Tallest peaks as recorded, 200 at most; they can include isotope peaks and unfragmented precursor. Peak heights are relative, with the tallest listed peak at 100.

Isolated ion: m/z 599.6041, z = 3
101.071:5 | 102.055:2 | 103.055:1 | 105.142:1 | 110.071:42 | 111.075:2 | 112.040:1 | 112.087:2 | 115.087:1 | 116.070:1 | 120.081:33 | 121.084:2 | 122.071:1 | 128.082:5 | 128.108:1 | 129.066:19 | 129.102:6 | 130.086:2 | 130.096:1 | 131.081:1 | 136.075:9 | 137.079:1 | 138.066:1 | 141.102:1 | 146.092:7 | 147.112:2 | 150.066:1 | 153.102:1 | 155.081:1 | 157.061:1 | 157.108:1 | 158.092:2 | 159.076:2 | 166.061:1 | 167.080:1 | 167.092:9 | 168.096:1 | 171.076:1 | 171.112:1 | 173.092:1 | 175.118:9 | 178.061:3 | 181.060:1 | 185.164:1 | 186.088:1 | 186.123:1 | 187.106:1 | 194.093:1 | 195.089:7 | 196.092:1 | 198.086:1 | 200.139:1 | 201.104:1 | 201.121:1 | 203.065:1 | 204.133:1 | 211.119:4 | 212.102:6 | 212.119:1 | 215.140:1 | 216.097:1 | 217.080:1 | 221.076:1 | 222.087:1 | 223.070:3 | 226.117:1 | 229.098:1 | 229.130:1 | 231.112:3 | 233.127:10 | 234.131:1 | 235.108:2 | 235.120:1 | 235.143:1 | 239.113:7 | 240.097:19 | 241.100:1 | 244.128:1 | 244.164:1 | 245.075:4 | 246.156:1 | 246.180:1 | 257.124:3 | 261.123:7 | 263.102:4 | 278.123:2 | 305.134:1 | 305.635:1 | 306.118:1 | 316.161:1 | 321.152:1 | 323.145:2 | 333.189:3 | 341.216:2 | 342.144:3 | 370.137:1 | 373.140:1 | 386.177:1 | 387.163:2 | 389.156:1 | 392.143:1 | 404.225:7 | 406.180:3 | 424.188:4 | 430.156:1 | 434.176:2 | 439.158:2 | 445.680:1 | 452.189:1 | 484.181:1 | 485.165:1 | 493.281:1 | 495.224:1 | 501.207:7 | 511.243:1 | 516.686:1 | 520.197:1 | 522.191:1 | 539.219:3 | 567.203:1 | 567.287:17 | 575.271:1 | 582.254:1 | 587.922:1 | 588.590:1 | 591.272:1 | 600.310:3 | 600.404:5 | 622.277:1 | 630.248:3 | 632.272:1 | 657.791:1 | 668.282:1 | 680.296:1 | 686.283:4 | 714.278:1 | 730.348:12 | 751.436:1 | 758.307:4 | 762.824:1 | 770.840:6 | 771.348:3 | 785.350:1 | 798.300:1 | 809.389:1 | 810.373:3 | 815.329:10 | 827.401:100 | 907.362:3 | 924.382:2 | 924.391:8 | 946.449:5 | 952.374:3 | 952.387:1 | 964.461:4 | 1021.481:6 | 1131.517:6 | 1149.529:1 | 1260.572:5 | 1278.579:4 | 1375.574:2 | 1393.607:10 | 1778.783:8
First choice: QQFDEQGHPYYASAR (0.99)
Calculated mass: 1795.7914 Da
Error: -0.5 ppm
Bond coverage: 13 of 14
Measured neutral mass: 1795.790 Da
Explained peaks: y7 = 827.401; H immonium = 110.071; F immonium = 120.081; b2-NH3 = 240.097; y5 = 567.287; y6 = 730.348; b7-H2O = 815.329; internal-PY-CO = 233.127; y12 = 1393.607; Y immonium = 136.075; internal-GH-CO = 167.092; y1 = 175.118; b4-H2O = 501.207; internal-GH = 195.089; b2-H2O = 239.113; y4 = 404.225; internal-PY = 261.123; y13(2+) = 770.840; y9 = 1021.481; a1 = 101.071; y11-H2O = 1260.572; y8-H2O = 946.449; internal-FD = 263.102; y8 = 964.461; internal-DE = 245.075; internal-PYY = 424.188; b6-H2O = 758.307; y11 = 1278.579; y3 = 333.189; y13(2+) 13C = 771.348; y7-NH3 = 810.373; b5-H2O = 630.248; b2 = 257.124; y1-NH3 = 158.092; b11-H2O = 1375.574; F immonium 13C = 121.084; E immonium = 102.055; R-NH3 immonium = 112.087; internal-QGH = 323.145; H immonium 13C = 111.075; internal-YA = 235.108; internal-AS = 159.076; b3-NH3 = 387.163; internal-EQGH = 452.189; b8-H2O = 952.387; y9(2+) = 511.243; b2-NH3 13C = 241.100; a2 = 229.130; internal-AS-CO = 131.081; y7-H2O = 809.389; internal-FDE = 392.143; b3-H2O = 386.177; y2 = 246.156; internal-PYYAS = 582.254; internal-QG = 186.088; internal-PY-CO 13C = 234.131; internal-DEQG = 430.156; internal-GH-CO 13C = 168.096; y10(2+) = 575.271; internal-DE-CO = 217.080; internal-PYYA = 495.224; y3-NH3 = 316.161; internal-HP = 235.120; Y immonium 13C = 137.079; internal-GH 13C = 196.092; y10 = 1149.529; y1-H2O = 157.108

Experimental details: Enzymatic digestion was performed using trypsin. Recorded on Q Exactive. Processing: isotope clusters collapsed and converted to charge 1; other peaks left as measured.